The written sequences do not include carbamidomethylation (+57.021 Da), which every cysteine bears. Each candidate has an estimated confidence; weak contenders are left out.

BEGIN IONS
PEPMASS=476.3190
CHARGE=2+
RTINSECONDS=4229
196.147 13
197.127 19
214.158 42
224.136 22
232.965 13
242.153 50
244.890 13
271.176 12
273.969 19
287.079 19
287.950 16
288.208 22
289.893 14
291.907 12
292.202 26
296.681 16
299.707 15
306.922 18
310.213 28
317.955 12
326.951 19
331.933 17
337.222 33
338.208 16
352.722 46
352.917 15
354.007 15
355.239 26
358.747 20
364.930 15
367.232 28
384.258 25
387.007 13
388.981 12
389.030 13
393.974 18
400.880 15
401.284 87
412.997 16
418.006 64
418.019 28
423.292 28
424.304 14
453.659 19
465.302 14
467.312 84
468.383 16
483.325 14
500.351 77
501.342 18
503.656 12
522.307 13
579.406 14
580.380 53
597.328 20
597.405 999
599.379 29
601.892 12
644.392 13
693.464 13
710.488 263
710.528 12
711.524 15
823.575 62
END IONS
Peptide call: QLLPVLLR 99%
PTMs: none; Precursor error: -4.5 ppm; Share of listed intensity explained: 72%; Bonds covered: 6 of 7; Protein match: Putative helicase MOV-10 (MOV10, Q0V8H6); Organism: Bos taurus; Neutral mass: 950.623 Da; Order not shown by the fragments: L7-R8
Fragment matches: y2 +LR at 288.208, y3 +L at 401.284, y4 +V at 500.351, y5 +P at 597.405, y6 +L at 710.488, y7 +L at 823.575, b2 +QL at 242.153, b3 +L at 355.239, y2-17 at 271.176, y3-17 at 384.258, y4-17 at 483.325, y5-17 at 580.380, y6-17 at 693.464, b2-18 at 224.136, b3-18 at 337.222, b3-17 at 338.208, a2 at 214.158, precursor-18^2+ at 467.312, internal PV at 197.127, internal LPV at 310.213, internal LLPV at 423.292

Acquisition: In terms of species, the sample is from Bos taurus. Recorded for this sample: strain: Holstein (donor dams); material: pooled embryos; setting: developed in vivo; time: blastocyst. The digestion used trypsin. MS used: timsTOF Pro.